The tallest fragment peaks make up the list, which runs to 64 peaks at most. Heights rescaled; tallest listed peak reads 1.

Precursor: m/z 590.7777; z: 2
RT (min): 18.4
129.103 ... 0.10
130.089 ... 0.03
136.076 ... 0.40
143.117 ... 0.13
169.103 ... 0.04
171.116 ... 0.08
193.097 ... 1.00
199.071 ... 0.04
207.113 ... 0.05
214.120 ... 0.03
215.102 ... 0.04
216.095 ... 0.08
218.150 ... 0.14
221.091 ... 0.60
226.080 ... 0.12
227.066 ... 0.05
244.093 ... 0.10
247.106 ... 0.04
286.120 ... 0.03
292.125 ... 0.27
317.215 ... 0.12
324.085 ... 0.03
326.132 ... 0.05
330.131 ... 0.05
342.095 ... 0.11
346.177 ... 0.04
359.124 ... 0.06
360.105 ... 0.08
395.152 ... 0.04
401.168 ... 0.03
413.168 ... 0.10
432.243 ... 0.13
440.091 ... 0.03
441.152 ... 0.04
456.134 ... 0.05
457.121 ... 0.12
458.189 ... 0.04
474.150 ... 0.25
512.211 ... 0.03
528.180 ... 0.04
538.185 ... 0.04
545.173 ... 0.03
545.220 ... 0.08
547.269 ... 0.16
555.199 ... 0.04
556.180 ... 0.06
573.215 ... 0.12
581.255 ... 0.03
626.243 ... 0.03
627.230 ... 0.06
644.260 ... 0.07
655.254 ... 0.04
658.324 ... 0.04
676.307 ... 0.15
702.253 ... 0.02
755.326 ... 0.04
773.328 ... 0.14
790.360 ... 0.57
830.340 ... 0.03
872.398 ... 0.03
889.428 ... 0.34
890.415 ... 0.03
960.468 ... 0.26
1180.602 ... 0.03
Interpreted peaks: 218.150: y2, 317.215: y3, 432.243: y4, 547.269: y5, 676.307: y6, 790.360: y7, 889.428: y8, 960.468: y9, 221.091: b2, 292.125: b3, 129.103: y1-18, 773.328: y7-17, 872.398: y8-17, 193.097: a2, 214.120: int VN, 215.102: int DV, 216.095: int NE-28, 226.080: int NE-18, 244.093: int NE, 401.168: int DDVA, 458.189: int VNED, 136.076: Y immonium
Proposed peptides:
1. GYAVNEDDVAK, probability 99%
Modifications: none
Theoretical neutral mass: 1179.5408 Da
Share of listed intensity explained: 67%
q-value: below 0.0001
Protein match: Carboxypeptidase (CPVL, G1TBX4)
Neutral mass: 1179.541 Da
Residues the ladder does not order: G1-Y2, A10-K11

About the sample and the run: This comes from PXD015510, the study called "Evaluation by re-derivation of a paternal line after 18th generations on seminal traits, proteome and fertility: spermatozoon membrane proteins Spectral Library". The biological material was derived from Oryctolagus cuniculus cuniculus. The study asks whether 18 generations of selection for daily growth in a paternal rabbit line changed seminal traits, seminal plasma and sperm proteome, and fertility, comparing two groups re-derived from vitrified embryos. This dataset is the spectral library for spermatozoon membrane proteins, built from a pool of all membrane samples. Sample details: strain: paternal line R; material: spermatozoa. Peptides were generated by digestion with trypsin. Measured on TripleTOF 5600.